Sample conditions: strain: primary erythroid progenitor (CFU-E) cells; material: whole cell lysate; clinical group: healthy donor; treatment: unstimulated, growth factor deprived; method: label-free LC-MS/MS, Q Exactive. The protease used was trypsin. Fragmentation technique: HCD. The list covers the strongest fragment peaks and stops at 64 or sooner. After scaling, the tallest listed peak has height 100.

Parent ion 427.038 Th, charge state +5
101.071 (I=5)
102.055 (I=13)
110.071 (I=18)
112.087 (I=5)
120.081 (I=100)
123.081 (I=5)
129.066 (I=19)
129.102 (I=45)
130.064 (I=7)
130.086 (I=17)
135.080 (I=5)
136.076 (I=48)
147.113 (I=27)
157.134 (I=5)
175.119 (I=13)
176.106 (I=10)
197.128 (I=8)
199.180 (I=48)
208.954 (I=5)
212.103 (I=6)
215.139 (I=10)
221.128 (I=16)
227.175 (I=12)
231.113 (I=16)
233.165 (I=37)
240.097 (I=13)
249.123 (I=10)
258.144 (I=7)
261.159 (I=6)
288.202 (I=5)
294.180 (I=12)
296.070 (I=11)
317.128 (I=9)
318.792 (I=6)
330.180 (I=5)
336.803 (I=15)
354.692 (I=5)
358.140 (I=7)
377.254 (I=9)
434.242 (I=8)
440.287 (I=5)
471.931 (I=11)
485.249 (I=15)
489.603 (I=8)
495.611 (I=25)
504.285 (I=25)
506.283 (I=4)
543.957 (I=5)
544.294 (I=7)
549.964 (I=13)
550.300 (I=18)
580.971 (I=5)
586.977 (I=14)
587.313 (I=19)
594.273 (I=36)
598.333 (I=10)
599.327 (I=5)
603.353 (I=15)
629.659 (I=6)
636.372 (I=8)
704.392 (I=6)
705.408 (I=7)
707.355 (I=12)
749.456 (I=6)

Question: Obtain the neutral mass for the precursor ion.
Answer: Neutral mass = 5 × (m/z − 1.00728) = 2130.154 Da.

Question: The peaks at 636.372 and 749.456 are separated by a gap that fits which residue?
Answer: The two peaks differ by 113.084; this matches leucine or isoleucine (L/I), residue mass 113.084.

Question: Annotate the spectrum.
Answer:
| m/z | ion |
|---|---|
| 147.11 | y1 +K |
| 294.18 | y2 +F |
| 197.13 | y3++ +V |
| 636.37 | y5 +DK |
| 749.46 | y6 +I |
| 434.24 | y10+++ |
| 471.93 | y11+++ +L |
| 495.61 | y12+++ +A |
| 549.96 | y13+++ +Y |
| 227.18 | b2 +LI |
| 129.10 | y1-H2O |
| 130.09 | y1-NH3 |
| 199.18 | a2 |
| 101.07 | imm Q |
| 102.06 | imm E |
| 110.07 | imm H |
| 112.09 | imm R-NH3 |
| 120.08 | imm F |
| 136.08 | imm Y |
| 550.30 | y13+++ 13C |

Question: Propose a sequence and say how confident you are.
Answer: LIEQYALREEHIDKVFK (near certain, 99%)

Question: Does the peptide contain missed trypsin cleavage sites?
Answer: The peptide has 2, after R8 and K14.

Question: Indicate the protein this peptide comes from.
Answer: Gamma-taxilin (TXLNG, Q9NUQ3), residues 279 to 295.

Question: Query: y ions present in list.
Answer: y1, y2, y3, y5, y6, y10, y11, y12 and y13.